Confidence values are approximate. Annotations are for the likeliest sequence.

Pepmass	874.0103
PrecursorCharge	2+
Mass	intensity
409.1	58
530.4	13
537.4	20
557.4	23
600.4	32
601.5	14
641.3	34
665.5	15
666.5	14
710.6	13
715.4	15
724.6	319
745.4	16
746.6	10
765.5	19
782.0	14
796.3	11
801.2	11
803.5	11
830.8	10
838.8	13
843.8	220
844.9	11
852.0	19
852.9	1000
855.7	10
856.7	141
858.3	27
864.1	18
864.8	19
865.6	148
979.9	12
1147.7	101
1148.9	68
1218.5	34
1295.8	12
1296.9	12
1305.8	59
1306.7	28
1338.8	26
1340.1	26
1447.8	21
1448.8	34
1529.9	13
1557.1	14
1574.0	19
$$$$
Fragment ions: no assignments
Likeliest peptide: unassigned

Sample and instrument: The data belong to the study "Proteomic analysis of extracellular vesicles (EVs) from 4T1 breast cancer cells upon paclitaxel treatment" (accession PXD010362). The origin of the sample is Mus musculus. Sample conditions: strain: 4T1; material: extracellular vesicles; treatment: vehicle (cremophor); time: 72 h; medium: EV-depleted medium with 5% FBS. Instrument for these spectra: LTQ Orbitrap Elite. The fragment scans are low resolution (about ±0.5 m/z).